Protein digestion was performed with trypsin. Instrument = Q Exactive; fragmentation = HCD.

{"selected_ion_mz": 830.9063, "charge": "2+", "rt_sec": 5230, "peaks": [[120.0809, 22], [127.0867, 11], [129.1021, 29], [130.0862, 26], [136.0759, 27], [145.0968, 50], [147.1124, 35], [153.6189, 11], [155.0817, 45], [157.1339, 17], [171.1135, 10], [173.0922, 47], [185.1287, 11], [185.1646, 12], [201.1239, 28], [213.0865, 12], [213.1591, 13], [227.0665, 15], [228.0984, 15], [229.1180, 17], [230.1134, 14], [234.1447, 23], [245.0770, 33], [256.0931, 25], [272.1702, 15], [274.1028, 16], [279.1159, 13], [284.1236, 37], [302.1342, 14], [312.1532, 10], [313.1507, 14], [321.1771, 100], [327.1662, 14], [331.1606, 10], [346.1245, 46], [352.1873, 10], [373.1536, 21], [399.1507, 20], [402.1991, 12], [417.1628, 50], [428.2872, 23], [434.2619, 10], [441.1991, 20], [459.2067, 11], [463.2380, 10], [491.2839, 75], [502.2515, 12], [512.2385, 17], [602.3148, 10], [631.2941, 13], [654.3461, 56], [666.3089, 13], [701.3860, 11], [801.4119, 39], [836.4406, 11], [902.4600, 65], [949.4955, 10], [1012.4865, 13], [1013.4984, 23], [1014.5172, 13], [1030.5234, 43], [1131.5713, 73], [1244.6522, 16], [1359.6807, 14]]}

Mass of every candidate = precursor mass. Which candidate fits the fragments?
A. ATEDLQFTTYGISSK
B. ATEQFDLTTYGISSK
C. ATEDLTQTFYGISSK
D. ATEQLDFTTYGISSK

The answer is C. Matched b and y ion counts: 13 for A, 9 for B, 16 for C and 10 for D.

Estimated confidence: 99%
Fragment matches: 321.1771 y3 | 491.2839 y5 | 1131.5713 y10 | 902.4600 y8 | 654.3461 y6 | 417.1628 b4 | 145.0968 a2 | 173.0922 b2 | 346.1245 int TED | 155.0817 b2-H2O | 1030.5234 y9 | 801.4119 y7 | 284.1236 b3-H2O | 147.1124 y1 | 245.0770 int ED | 129.1021 y1-H2O | 201.1239 int IS | 136.0759 immonium Y | 130.0862 y1-NH3 | 234.1447 y2 | 1013.4984 y9-NH3 | 120.0809 immonium F | 399.1507 b4-H2O | 229.1180 int DL | 512.2385 b5-H2O | 1244.6522 y11 | 227.0665 int ED-H2O | 1359.6807 y12 | 302.1342 b3 | 313.1507 int TQT-H2O | 230.1134 int TQ | 631.2941 b6 | 459.2067 int TEDL | 171.1135 int GI | 331.1606 int TQT | 434.2619 y4